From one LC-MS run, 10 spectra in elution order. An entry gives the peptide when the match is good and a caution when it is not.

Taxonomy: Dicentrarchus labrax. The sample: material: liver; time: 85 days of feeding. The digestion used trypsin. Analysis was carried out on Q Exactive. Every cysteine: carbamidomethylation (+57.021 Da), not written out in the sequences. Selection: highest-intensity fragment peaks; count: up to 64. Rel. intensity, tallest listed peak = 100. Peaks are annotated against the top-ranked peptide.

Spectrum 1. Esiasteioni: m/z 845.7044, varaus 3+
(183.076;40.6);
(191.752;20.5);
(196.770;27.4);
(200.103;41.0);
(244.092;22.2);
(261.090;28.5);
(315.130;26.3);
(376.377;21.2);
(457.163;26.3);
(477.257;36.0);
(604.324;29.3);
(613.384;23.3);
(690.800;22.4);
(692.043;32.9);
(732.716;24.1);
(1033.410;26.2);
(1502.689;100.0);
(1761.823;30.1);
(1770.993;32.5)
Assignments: 604.32 y5, 1502.69 y14, 1761.82 y16 +MQ, 200.10 b2 +AQ, 315.13 b3 +D, 1033.41 b10, 183.08 b2-17, 244.09 internal QD, 261.09 internal ME
Sequence: AQDGAAMEMQPLNSDEGADAEEKK 0.60
Precursor neutral mass: 2534.091 Da

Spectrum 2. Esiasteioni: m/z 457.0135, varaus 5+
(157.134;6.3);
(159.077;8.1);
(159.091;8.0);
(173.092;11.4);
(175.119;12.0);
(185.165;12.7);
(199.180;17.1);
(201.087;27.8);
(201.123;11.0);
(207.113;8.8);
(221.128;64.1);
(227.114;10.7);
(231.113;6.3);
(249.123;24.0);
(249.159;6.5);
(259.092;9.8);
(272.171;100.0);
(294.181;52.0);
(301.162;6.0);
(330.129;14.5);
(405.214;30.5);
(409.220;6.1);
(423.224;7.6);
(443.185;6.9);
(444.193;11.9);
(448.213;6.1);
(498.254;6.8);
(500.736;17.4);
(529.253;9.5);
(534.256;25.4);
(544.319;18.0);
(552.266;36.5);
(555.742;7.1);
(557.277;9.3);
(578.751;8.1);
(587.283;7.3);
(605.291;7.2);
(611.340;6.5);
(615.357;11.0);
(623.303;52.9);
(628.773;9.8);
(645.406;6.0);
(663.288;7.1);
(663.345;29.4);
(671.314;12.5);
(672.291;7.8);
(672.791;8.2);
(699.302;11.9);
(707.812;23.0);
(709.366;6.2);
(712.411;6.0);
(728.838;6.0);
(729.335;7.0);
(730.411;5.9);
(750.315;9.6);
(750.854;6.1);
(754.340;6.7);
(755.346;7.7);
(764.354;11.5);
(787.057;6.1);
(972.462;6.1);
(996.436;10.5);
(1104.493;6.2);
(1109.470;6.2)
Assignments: 294.18 y2 +FK, 423.22 y3 +E, 552.27 y4 +E, 623.30 y5 +A, 754.34 y6 +M, 159.08 b2 +AS, 672.29 b12^2, 707.81 b13^2 +A, 764.35 b14^2 +L, 663.29 b18^3, 405.21 y3-18, 534.26 y4-18, 605.29 y5-18, 699.30 b13-17^2, 755.35 b14-18^2, 330.13 internal AEE, 672.79 b12^2 isotope
Sequence: ASFNHFDKDHSGALMAEEFK 0.90
Explained intensity: 34%
Protein: Actinin alpha 4 (actn4, A0A8C4NQD7)
Precursor neutral mass: 2280.031 Da
Order not shown by the fragments: A1-S2, F3-G12, F19-K20

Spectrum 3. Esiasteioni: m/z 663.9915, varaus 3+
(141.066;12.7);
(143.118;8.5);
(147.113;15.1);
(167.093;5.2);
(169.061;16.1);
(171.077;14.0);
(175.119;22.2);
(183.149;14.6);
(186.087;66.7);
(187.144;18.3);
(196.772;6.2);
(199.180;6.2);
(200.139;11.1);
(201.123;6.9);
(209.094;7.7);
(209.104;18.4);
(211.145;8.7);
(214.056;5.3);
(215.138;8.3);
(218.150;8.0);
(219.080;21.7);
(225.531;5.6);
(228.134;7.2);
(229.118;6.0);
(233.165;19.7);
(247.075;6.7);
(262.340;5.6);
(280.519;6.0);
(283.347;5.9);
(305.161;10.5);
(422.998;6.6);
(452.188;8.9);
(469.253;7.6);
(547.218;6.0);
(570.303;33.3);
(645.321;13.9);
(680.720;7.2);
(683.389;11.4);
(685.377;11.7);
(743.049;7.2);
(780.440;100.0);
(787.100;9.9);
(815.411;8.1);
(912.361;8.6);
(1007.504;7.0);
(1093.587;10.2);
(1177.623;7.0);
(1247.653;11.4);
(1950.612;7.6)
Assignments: 175.12 y1 +R, 469.25 y3 +FF, 570.30 y4 +T, 683.39 y5 +I, 780.44 y6 +P, 1093.59 y9 +GQQ, 186.09 b2 +AN, 305.16 y2-17, 1247.65 y11-64, 169.06 b2-17, 183.15 internal PI-28, 187.14 internal IT-28, 200.14 internal NI-28, 209.10 internal AH, 211.15 internal PI, 215.14 internal IT, 219.08 internal AM(+15.99), 228.13 internal NI
Sequence: ANIGDAHAM(+15.99)GQQPITFFR 0.90
Explained intensity: 60%
Precursor neutral mass: 1988.953 Da
Order not shown by the fragments: A1-N2, I3-M9, G10-Q12

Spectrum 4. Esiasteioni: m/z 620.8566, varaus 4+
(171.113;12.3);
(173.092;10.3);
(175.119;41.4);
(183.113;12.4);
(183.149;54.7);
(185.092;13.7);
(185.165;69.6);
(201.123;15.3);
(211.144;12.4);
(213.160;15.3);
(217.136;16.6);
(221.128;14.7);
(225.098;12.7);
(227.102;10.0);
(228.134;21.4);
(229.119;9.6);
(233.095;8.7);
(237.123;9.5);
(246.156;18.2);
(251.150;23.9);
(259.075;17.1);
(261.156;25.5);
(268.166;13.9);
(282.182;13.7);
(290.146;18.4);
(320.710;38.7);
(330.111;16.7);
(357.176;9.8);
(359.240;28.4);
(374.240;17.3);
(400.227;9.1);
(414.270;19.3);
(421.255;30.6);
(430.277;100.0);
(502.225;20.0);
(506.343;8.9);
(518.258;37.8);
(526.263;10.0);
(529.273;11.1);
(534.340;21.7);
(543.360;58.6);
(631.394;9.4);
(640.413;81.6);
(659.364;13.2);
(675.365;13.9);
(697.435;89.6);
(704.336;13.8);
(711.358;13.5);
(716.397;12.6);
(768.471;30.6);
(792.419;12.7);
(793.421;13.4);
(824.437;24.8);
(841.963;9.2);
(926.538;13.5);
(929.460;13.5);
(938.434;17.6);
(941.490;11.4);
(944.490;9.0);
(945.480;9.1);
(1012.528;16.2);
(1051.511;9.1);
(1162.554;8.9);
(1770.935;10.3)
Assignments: 175.12 y1 +R, 246.16 y2 +A, 359.24 y3 +L, 430.28 y4 +A, 543.36 y5 +L, 640.41 y6 +P, 320.71 y6^2, 697.44 y7 +G, 768.47 y8 +A, 926.54 y10 +GT, 171.11 b2 +LG, 421.26 b4 +IH, 534.34 b5 +I, 506.34 a5, 173.09 internal TA, 183.11 internal IS-18, 183.15 internal PL-28, 201.12 internal IS, 211.14 internal PL, 225.10 internal SH, 227.10 internal EP, 251.15 internal IH, 268.17 internal PLG, 282.18 internal PLA
Sequence: LGIHISLSHEKEPLGTAGPLALAR 0.99
Explained intensity: 54%
Protein: mannose-1-phosphate guanylyltransferase (gmppb, A0A8C4GGE3)
Precursor neutral mass: 2479.397 Da
Order not shown by the fragments: L1-G2, I3-H4, S6-L14, G15-T16

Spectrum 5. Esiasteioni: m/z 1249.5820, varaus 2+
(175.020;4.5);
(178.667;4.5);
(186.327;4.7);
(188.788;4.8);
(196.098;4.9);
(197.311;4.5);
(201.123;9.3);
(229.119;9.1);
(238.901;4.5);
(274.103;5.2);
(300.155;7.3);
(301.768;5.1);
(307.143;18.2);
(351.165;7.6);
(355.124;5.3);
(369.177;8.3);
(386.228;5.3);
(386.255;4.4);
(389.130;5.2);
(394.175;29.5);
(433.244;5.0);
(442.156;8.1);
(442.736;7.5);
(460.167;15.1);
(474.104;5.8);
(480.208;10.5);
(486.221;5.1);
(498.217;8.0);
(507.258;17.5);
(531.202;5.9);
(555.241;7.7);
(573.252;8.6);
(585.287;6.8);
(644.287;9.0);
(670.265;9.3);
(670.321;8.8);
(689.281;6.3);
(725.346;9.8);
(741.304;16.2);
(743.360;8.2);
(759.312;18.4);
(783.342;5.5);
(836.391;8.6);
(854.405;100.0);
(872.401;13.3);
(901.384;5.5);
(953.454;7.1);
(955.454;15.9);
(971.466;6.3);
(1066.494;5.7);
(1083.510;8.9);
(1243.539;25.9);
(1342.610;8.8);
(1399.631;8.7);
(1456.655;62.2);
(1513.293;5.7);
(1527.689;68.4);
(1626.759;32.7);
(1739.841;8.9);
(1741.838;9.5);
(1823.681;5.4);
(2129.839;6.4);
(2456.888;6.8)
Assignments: 307.14 y2 +CK, 394.18 y3 +S, 507.26 y4 +L, 670.32 y5 +Y, 854.41 y7 +PS, 955.45 y8 +T, 1083.51 y9 +Q, 1243.54 y10 +C, 1342.61 y11 +V, 1399.63 y12 +G, 1456.66 y13 +G, 1527.69 y14 +A, 1626.76 y15 +V, 1739.84 y16 +L, 229.12 b2 +EV, 300.16 b3 +A, 573.25 b6 +SEG, 759.31 b8 +DA, 872.40 b9 +L, 971.47 b10 +V, 836.39 y7-18, 1066.49 y9-17, 369.18 b4-18, 498.22 b5-18, 555.24 b6-18, 670.27 b7-18, 741.30 b8-18, 953.45 b10-18, 201.12 a2, 274.10 internal SEG, 389.13 internal SEGD
Sequence: EVASEGDALVAGGVCQTPSYLSCK 0.99
Explained intensity: 73%
Precursor neutral mass: 2497.149 Da
Order not shown by the fragments: E1-V2, S4-G6, D7-A8, P18-S19, C23-K24

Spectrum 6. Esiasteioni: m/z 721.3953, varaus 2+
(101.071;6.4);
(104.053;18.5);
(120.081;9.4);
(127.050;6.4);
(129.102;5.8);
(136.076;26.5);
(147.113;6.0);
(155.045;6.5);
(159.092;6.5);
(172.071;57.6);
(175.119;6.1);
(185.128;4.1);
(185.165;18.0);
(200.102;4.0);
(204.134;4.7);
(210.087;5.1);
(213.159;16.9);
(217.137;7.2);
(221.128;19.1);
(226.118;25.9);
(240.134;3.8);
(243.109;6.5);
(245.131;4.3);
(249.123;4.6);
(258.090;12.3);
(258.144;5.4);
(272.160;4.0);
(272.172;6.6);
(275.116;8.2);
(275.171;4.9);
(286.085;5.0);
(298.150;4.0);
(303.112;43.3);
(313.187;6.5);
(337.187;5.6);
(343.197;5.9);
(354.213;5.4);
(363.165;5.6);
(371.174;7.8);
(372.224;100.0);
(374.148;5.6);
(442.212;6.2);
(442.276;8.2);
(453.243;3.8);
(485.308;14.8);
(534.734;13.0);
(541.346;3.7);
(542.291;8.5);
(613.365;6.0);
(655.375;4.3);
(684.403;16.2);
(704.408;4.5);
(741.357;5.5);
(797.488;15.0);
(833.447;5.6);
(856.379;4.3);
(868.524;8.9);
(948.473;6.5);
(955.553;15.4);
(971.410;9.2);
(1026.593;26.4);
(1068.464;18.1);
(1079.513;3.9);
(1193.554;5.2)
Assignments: 147.11 y1 +K, 275.17 y2 +Q, 372.22 y3 +P, 485.31 y4 +I, 613.37 y5 +Q, 684.40 y6 +A, 797.49 y7 +L, 868.52 y8 +A, 955.55 y9 +S, 1026.59 y10 +A, 172.07 b2 +GN, 303.11 b3 +M, 129.10 y1-18, 258.14 y2-17, 354.21 y3-18, 155.05 b2-17, 286.09 b3-17, 741.36 b8-17, 275.12 a3, 185.13 internal IA, 200.10 internal AQ, 217.14 internal MI-28, 226.12 internal PQ, 245.13 internal MI, 272.16 internal IAS, 313.19 internal LAQ, 343.20 internal IASA, 101.07 immonium Q, 104.05 immonium M
Sequence: GNMIASALAQIPQK 0.99
Explained intensity: 61%
Precursor neutral mass: 1440.776 Da
Order not shown by the fragments: G1-N2
Probably co-isolated: TFNMDEYVGLPR, charge 2, m/z 721.34; its peaks: 175.12 y1, 249.12 b2, 272.17 y2, 363.17 b3, 442.28 y4, 541.35 y5, 704.41 y6, 833.45 y7, 948.47 y8, 1079.51 y9, 1193.55 y10

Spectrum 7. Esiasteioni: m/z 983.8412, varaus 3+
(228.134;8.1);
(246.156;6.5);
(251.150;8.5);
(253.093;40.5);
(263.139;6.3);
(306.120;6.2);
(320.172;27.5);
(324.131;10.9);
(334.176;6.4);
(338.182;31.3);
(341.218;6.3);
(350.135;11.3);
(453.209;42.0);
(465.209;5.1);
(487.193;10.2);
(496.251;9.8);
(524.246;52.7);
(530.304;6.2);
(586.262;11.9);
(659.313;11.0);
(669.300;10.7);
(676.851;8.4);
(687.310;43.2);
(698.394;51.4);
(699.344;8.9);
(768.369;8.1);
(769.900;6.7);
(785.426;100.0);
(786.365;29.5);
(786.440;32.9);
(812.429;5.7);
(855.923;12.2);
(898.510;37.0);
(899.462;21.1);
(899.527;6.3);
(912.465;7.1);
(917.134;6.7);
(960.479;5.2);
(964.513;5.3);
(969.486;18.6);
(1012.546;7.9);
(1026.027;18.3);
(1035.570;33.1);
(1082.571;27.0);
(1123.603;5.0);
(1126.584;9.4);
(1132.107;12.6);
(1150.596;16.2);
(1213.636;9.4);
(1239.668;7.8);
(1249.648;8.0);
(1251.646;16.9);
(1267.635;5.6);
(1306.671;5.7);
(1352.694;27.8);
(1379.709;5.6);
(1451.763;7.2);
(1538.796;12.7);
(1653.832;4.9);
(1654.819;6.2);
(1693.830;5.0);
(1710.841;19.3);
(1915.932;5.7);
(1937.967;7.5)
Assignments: 246.16 y2 +AR, 530.30 y5 +GNI, 698.39 y7 +PA, 785.43 y8 +S, 898.51 y9 +I, 1035.57 y10 +H, 1150.60 y11 +D, 1251.65 y12 +T, 1352.69 y13 +T, 676.85 y13^2, 1451.76 y14 +V, 1538.80 y15 +S, 769.90 y15^2, 1653.83 y16 +D, 1710.84 y17 +G, 855.92 y17^2, 912.47 y18^2 +L, 1937.97 y19 +N, 969.49 y19^2, 1026.03 y20^2 +L, 1082.57 y21^2 +L, 1132.11 y22^2 +V, 1213.64 y23^2 +Y, 1306.67 y25^2 +DA, 917.13 y26^3 +H, 338.18 b3 +SIH, 453.21 b4 +D, 524.25 b5 +A, 687.31 b6 +Y, 899.46 b8 +VL, 1012.55 b9 +L, 1126.58 b10 +N, 1239.67 b11 +L, 960.48 y19-18^2, 320.17 b3-18, 669.30 b6-18, 768.37 b7-18, 496.25 a5, 659.31 a6, 228.13 internal LN, 251.15 internal IH, 253.09 internal HD, 263.14 internal YV, 324.13 internal HDA, 334.18 internal AYV, 341.22 internal LLN, 350.14 internal DAY, 487.19 internal HDAY
Sequence: SIHDAYVLLNLGDSVTTDHISPAGNIAR 0.99
Explained intensity: 85%
Precursor neutral mass: 2948.502 Da
Order not shown by the fragments: S1-I2, P22-A23, G24-I26, A27-R28

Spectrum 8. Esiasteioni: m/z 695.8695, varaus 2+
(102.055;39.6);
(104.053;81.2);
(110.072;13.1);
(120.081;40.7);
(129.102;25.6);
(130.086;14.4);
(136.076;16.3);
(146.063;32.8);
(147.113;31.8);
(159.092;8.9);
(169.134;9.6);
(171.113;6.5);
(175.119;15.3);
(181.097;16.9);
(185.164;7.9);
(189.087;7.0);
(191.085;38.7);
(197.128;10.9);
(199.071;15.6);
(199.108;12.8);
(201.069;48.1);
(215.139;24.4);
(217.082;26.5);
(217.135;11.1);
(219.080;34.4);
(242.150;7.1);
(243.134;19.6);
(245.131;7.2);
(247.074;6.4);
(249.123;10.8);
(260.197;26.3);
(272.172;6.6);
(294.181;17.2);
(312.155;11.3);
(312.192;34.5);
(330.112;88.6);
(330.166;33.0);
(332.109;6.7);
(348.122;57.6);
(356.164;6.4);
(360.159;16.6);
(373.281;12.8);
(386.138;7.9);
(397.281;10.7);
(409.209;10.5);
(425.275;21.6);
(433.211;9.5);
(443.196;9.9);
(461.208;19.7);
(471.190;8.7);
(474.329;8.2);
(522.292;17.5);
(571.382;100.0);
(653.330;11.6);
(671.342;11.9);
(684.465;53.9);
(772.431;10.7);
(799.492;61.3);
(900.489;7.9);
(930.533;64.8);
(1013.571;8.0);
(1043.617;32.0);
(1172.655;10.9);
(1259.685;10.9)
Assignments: 147.11 y1 +K, 260.20 y2 +I, 373.28 y3 +I, 474.33 y4 +T, 571.38 y5 +P, 684.47 y6 +L, 799.49 y7 +D, 930.53 y8 +M, 1043.62 y9 +L, 1172.66 y10 +E, 1259.69 y11 +S, 219.08 b2 +MS, 348.12 b3 +E, 461.21 b4 +L, 129.10 y1-18, 130.09 y1-17, 201.07 b2-18, 330.11 b3-18, 443.20 b4-18, 191.09 a2, 433.21 a4, 171.11 internal PT-28, 181.10 internal PT-18, 189.09 internal SE-28, 197.13 internal TI-18, 199.07 internal SE-18, 199.11 internal PT, 215.14 internal TI, 217.08 internal SE, 217.14 internal LM-28, 243.13 internal EL, 245.13 internal LM, 247.07 internal MD, 294.18 internal LPT-18, 312.16 internal SEL-18, 312.19 internal LPT, 330.17 internal SEL, 360.16 internal LMD, 425.28 internal LPTI, 102.06 immonium E, 104.05 immonium M
Sequence: MSELMDLPTIIK 0.99
Explained intensity: 80%
Protein: Alpha-L-fucosidase (LOC127357702, A0A8C4H0D8)
Precursor neutral mass: 1389.724 Da
Order not shown by the fragments: none

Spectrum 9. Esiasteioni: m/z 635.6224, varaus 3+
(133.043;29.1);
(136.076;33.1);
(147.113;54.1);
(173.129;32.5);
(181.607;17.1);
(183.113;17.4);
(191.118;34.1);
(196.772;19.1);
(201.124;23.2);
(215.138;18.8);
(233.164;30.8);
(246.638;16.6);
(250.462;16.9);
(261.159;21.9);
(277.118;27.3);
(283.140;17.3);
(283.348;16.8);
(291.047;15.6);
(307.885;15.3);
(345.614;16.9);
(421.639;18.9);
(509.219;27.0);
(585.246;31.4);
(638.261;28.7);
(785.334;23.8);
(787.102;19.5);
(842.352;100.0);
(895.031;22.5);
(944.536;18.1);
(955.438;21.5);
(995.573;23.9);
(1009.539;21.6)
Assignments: 147.11 y1 +K, 509.22 y4 +CAM, 638.26 y5 +E, 785.33 y6 +F, 842.35 y7 +G, 955.44 y8 +L, 191.12 a2, 283.14 internal PAN, 585.25 internal PANAAC, 133.04 immonium C(cam)
Sequence: AFPANAACFLGFECAMK 0.90
Explained intensity: 44%
Precursor neutral mass: 1903.845 Da
Order not shown by the fragments: A1-F9, C14-M16

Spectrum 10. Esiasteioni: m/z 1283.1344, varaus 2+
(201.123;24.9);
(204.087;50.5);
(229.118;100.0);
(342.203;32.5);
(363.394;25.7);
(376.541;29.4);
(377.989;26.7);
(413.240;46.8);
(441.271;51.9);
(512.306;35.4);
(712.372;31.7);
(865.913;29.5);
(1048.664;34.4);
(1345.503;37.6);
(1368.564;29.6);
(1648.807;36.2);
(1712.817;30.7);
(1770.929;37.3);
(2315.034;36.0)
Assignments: 229.12 b2 +VE, 342.20 b3 +I, 441.27 b4 +V, 512.31 b5 +A, 201.12 a2, 413.24 internal EIVA
Sequence: VEIVAINDPFIDLEYM(+15.99)VYMFK 0.35; alternatively VEIVAINDPFIDLEYMVYM(+15.99)FK 0.20
Precursor neutral mass: 2564.254 Da